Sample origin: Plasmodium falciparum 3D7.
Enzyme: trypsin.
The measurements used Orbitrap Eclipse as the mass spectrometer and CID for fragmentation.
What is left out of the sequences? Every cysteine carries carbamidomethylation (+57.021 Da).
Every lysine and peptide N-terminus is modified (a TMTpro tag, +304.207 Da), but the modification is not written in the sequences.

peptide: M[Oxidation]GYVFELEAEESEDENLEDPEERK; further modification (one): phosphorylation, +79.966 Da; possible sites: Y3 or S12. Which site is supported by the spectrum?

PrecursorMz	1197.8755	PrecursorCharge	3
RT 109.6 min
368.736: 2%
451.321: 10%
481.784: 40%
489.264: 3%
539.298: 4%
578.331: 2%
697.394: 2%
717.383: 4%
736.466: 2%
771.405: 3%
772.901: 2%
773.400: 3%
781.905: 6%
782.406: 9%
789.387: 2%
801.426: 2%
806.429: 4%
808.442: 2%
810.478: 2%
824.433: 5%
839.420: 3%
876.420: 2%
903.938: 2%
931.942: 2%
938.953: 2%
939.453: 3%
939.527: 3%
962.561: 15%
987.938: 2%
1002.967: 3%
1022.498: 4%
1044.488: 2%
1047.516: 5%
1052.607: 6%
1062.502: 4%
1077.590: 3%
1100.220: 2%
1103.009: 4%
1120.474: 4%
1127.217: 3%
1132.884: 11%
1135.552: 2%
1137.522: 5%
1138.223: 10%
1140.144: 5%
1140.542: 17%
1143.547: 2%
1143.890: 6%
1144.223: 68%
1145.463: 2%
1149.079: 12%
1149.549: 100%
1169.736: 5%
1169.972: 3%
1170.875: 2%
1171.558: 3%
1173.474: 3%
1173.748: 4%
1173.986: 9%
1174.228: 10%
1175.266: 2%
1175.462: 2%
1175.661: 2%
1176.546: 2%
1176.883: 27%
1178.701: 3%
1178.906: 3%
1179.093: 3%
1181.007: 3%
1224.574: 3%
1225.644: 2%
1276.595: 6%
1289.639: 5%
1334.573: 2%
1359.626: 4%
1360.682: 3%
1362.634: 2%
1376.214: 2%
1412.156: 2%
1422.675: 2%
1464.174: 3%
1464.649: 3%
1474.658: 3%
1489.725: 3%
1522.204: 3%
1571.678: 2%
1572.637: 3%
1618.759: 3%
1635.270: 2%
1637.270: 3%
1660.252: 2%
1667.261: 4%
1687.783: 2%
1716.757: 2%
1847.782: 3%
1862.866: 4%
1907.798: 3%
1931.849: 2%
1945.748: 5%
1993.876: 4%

ion(s): b6 at 1047.516, b8 at 1289.639 and b10 at 1489.725 | fits: S12 | does not fit: Y3. The modification resides on S12; written in full, M[Oxidation]GYVFELEAEES[Phospho]EDENLEDPEERK.

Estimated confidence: firm
Annotated peaks:
- y3²⁺, 368.736
- y1, 451.321
- y5²⁺, 481.784
- y6²⁺, 539.298
- y9²⁺, 717.383
- y3, 736.466
- b4, 771.405
- y10-H2O²⁺, 772.901
- y10²⁺, 781.905
- y10²⁺+i, 782.406
- y11²⁺, 839.420
- y12²⁺, 903.938
- y5, 962.561
- y14-H3PO4²⁺, 1002.967
- b6, 1047.516
- y6, 1077.590
- y16-H3PO4²⁺, 1103.009
- prec-CH4SO³⁺, 1176.546
- b8-CH4SO, 1225.644
- b8, 1289.639
- b9, 1360.682
- b10, 1489.725
- b11, 1618.759
- b12-H3PO4, 1687.783
- b14-H3PO4, 1931.849